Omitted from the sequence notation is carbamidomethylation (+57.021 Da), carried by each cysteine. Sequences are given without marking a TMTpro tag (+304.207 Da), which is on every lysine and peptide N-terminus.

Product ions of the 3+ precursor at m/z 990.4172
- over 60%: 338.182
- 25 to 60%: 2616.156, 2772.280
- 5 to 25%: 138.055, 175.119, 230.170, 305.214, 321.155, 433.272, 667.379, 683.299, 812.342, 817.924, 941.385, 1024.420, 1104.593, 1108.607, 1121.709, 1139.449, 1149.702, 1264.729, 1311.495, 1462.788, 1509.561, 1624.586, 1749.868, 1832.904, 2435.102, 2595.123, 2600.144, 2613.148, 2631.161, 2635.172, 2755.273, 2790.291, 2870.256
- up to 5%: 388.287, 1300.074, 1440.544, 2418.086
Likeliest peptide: QKFHDS(+79.97)EGDDT(+79.97)EETEDYR
Estimated confidence: secure, 99%
Monoisotopic mass: 2968.2298 Da
Precursor error: -0.0 ppm
Cleavages seen: 8 of 17
Order taken from the database: K2-H4, S6-T11, T14-D16
Matched peaks: 175.119 y1+ +R | 338.182 y2+ +Y | 683.299 y5+ +TED | 812.342 y6+ +E | 941.385 y7+ +E | 433.272 b1+ +Q | 1149.702 b4+ +KFH | 1264.729 b5+ +D | 321.155 y2-NH3+ | 1024.420 y8-H3PO4+ | 1139.449 y9-H3PO4+ | 1311.495 y11-H3PO4+ | 1440.544 y12-H3PO4+ | 667.379 b6-H3PO4++ | 1462.788 b7-H3PO4+ | 817.924 b9-H3PO4++ | 1749.868 b10-H3PO4+ | 1121.709 a4+ | 305.214 tag ion

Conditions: Species sampled: Mus musculus. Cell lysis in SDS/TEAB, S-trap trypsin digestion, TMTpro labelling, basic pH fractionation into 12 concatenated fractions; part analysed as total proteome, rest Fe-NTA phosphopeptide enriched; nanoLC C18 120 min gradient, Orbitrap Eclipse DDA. Sample details: material: chondrocytes; extract: phosphopeptide enriched (Fe-NTA); fraction: 03. Peptides were produced with trypsin as the protease.